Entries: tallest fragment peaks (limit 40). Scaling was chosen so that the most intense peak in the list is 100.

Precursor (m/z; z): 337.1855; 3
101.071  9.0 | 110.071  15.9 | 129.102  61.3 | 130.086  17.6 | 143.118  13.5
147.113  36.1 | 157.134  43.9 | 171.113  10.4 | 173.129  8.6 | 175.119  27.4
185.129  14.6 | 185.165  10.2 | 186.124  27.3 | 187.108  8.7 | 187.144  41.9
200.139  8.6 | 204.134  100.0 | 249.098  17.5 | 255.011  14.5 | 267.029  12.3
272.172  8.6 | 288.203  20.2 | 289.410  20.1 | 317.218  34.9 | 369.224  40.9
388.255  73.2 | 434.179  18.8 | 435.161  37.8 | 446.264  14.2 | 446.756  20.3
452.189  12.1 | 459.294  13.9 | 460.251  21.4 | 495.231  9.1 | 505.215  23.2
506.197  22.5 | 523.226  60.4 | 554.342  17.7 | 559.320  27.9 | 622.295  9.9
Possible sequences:
#1 QHADAVAIGK [99%]
PTMs: none
Monoisotopic mass: 1008.5352 Da
Intensity explained: 67%
Cleavages seen: 6 of 9
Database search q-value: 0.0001
Protein match: 3-hydroxyacyl-CoA dehydrogenase (C0Q91_04775, D6AWF3)
Location: 105-114
Neutral mass: 1008.535 Da
Peak assignments:
- a1, 101.071
- immonium H, 110.071
- y1-H2O, 129.102
- y1-NH3, 130.086
- internal AV-CO, 143.118
- y1, 147.113
- internal AI-CO, 157.134
- internal AV, 171.113
- internal AI, 185.129
- y2-H2O, 186.124
- y2-NH3, 187.108
- y2, 204.134
- b2-NH3, 249.098
- y3, 317.218
- y4, 388.255
- b4-H2O, 434.179
- b4-NH3, 435.161
- b4, 452.189
- a5, 495.231
- b5-H2O, 505.215
- b5-NH3, 506.197
- b5, 523.226
- b6, 622.295

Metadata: Enzyme: trypsin. Fragmentation by HCD; spectra measured on Orbitrap Exploris 480.